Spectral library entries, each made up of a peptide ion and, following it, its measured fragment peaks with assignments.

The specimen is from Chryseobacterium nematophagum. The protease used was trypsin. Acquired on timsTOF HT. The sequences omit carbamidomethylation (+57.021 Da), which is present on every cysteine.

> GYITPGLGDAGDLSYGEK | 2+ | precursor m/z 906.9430
```
Peak: 333.1733, Intensity: 10 "y3"
Peak: 334.1779, Intensity: 55 "b3"
Peak: 390.2029, Intensity: 17
Peak: 407.2285, Intensity: 16 "a4"
Peak: 417.2103, Intensity: 20 "b4-H2O"
Peak: 435.2238, Intensity: 209 "b4"
Peak: 496.2449, Intensity: 15 "y4"
Peak: 583.2736, Intensity: 22 "y5"
Peak: 589.2966, Intensity: 16 "b6"
Peak: 615.3386, Intensity: 16
Peak: 657.3586, Intensity: 10
Peak: 682.2938, Intensity: 13
Peak: 684.3260, Intensity: 13
Peak: 684.3696, Intensity: 10 "b7-H2O"
Peak: 702.3798, Intensity: 92 "b7"
Peak: 726.3561, Intensity: 11
Peak: 759.4099, Intensity: 15 "b8"
Peak: 816.3472, Intensity: 13
Peak: 868.4069, Intensity: 28 "y8"
Peak: 876.4563, Intensity: 11
Peak: 883.4258, Intensity: 12
Peak: 888.9450, Intensity: 11
Peak: 898.4559, Intensity: 21
Peak: 939.4426, Intensity: 37 "y9"
Peak: 945.4701, Intensity: 12 "b10"
Peak: 1111.4943, Intensity: 49 "y11"
Peak: 1224.5717, Intensity: 16 "y12"
Peak: 1281.5969, Intensity: 31 "y13"
Peak: 1359.6333, Intensity: 12
Peak: 1378.6029, Intensity: 12
Peak: 1378.6516, Intensity: 999 "y14"
Peak: 1479.6823, Intensity: 23
Peak: 1479.6995, Intensity: 344 "y15"
Peak: 1592.7748, Intensity: 17 "y16"
Peak: 1679.8103, Intensity: 13
Peak: 1747.8398, Intensity: 14
Peak: 1765.8553, Intensity: 12
Peak: 1768.8486, Intensity: 10
Peak: 1775.8141, Intensity: 15
Peak: 1793.9155, Intensity: 36
Peak: 1794.8555, Intensity: 112
Peak: 1811.9241, Intensity: 285
Peak: 1812.8046, Intensity: 59
Peak: 1812.8765, Intensity: 362 "p"
Peak: 1814.7920, Intensity: 31
Peak: 1814.9897, Intensity: 18
```
Probability correct: 99%